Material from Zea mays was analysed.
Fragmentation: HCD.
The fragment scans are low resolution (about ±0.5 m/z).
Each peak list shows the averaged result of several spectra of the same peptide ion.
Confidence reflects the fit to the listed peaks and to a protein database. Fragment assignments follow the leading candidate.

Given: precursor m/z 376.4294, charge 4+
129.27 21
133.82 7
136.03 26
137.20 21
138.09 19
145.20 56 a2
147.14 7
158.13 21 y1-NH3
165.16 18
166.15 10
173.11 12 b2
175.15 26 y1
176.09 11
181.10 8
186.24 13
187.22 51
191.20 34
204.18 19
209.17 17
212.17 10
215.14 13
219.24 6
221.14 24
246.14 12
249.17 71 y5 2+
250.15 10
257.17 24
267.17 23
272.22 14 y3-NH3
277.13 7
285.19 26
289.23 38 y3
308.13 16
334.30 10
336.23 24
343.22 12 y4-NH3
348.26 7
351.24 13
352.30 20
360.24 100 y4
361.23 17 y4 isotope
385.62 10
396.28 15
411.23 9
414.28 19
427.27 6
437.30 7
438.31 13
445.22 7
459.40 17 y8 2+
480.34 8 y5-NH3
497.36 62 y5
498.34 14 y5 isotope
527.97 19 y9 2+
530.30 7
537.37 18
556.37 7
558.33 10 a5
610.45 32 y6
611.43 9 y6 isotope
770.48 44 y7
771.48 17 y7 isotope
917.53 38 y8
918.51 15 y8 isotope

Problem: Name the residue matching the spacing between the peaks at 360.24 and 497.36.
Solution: Subtraction gives 137.12, which matches the residue mass of histidine (H) (137.06).

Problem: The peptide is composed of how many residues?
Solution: Residue count: 13.

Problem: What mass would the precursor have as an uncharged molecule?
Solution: Neutral mass: 1501.688 Da; formula: (m/z − 1.00728) × 4.

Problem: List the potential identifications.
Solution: TAFEHFC[Carbamidomethyl]IHAGGR (0.99)

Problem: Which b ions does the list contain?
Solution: b2.

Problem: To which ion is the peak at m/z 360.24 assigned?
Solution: mz=360.24; ion=y4; description=the last 4 residues (AGGR), charge 1+